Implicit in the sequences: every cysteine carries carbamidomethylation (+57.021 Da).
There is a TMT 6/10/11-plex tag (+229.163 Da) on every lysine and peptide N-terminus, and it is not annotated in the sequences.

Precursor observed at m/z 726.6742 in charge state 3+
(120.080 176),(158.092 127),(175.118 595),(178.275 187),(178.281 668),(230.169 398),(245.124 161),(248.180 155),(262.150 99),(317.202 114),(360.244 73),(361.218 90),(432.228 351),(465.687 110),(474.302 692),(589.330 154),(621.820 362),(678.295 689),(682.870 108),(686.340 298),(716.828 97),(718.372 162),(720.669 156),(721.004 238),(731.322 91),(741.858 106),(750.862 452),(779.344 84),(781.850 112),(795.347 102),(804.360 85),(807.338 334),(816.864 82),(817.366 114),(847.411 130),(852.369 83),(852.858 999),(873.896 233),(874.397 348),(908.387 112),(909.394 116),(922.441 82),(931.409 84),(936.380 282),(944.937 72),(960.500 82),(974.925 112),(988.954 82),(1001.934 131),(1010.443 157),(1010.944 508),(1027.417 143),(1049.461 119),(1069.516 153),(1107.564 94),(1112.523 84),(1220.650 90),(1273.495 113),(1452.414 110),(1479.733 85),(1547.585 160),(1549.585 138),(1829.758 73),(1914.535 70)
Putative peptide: SDMDEELFLEEDIVSR plus a sodium ion in place of a proton (+21.982 Da), site not determined
Confidence in the match: 0.90
Protein: Complement C3 (C3, A0A8C0NYP3)
Location: 799-814
Precursor neutral mass: 2177.001 Da
Peak identities:
* 175.118 = y1
* 262.150 = y2
* 361.218 = y3
* 474.302 = y4
* 589.330 = y5
* 718.372 = y6
* 847.411 = y7
* 960.500 = y8
* 1107.564 = y9
* 1220.650 = y10
* 686.340 = y11++
* 750.862 = y12++
* 873.896 = y14++
* 931.409 = y15++
* 317.202 = b1
* 432.228 = b2
* 678.295 = b4
* 807.338 = b5
* 158.092 = y1-NH3
* 245.124 = y2-NH3
* 741.858 = y12-H2O++
* 779.344 = a5
* 720.669 = precursor-H2O+++
* 721.004 = precursor-NH3+++
* 120.080 = immonium F
* 230.169 = whole tag
* 874.397 = y14++ isotope

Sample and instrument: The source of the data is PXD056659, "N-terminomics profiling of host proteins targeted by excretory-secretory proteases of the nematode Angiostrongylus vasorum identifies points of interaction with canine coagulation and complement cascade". The study's record names Canis lupus familiaris and Angiostrongylus vasorum. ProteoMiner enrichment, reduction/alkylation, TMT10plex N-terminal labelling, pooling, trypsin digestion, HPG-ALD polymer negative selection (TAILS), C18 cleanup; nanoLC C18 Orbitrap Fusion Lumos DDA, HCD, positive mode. The proteins had been digested by trypsin. Instrument = Orbitrap Fusion Lumos; fragmentation = HCD.